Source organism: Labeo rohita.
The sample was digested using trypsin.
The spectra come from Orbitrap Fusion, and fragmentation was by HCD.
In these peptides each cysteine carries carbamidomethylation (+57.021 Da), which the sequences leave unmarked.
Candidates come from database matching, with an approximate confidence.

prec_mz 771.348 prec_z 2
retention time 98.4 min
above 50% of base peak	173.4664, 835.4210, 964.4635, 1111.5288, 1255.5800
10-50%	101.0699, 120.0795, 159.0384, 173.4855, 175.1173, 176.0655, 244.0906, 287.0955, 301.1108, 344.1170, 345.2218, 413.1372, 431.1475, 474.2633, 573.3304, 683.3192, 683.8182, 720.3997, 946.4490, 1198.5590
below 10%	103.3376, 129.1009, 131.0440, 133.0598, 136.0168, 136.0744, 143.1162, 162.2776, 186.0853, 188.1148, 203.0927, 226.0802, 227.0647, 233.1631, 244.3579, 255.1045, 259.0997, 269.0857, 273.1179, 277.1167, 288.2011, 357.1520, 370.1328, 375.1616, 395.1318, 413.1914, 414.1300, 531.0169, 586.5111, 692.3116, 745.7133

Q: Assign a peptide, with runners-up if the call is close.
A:
1) (+43.01)-DQGSFEDFVEGLR 0.90

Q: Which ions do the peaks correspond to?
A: 964.4635 y8 | 1255.5800 y11 | 1111.5288 y9 | 835.4210 y7 | 720.3997 y6 | 345.2218 y3 | 1198.5590 y10 | 474.2633 y4 | 287.0955 b2 | 175.1173 y1 | 344.1170 b3 | 413.1372 b4-H2O | 120.0795 immonium F | 573.3304 y5 | 683.8182 y12-NH3++ | 683.3192 y12-H2O++ | 159.0384 b1 | 101.0699 immonium Q | 431.1475 b4 | 946.4490 y8-H2O | 273.1179 QGS internal | 186.0853 QG internal | 269.0857 b2-H2O | 131.0440 a1 | 255.1045 QGS-H2O internal | 288.2011 y2 | 259.0997 a2 | 277.1167 FE internal

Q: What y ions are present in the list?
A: y1, y2, y3, y4, y5, y6, y7, y8, y9, y10 and y11.

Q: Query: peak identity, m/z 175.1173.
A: The signal at m/z 175.1173 corresponds to y1, namely the last residue (R), charge 1+.

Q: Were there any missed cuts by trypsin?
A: Zero missed sites.